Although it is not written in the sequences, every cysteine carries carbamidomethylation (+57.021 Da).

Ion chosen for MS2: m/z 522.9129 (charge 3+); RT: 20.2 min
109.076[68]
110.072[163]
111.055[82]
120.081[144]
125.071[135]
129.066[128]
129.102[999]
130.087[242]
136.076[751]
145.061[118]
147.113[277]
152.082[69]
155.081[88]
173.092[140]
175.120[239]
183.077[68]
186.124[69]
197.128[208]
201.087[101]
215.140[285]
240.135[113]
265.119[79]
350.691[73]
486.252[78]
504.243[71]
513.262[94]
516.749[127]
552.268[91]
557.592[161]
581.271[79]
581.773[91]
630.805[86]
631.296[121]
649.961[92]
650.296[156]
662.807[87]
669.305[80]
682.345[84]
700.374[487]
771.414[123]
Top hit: EIYENM(+15.99)APGENKR
Probability: 0.99
Modified residues: oxidation on M6
Calculated monoisotopic mass: 1565.7144 Da
Error: +1.6 ppm
Cleavages seen: 6 of 12
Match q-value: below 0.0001
From protein: 26S proteasome non-ATPase regulatory subunit 2 (PSMD2, Q13200)
Position in protein: 108-120
Taxon: Homo sapiens
Measured neutral mass: 1565.717 Da
Residues whose order the peaks leave open: E1-I2, N5-M6, P8-K12
Annotated peaks: 175.120 y1, 700.374 y6, 350.691 y6^2, 771.414 y7, 516.749 y9^2, 581.271 y10^2, 662.807 y11^2, 630.805 y11-CH4SO^2, 215.140 a2, 136.076 imm Y, 581.773 y10^2 13C

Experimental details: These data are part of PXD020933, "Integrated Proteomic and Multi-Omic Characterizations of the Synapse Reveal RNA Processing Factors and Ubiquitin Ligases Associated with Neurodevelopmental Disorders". The study covers Homo sapiens and Mus musculus. Recorded for this sample: strain: hiPSC-derived induced neurons; material: induced neurons; time: 3 weeks; extract: postsynaptic density fraction. Digestion: trypsin. Instrument used: Q Exactive. Fragmentation used: HCD.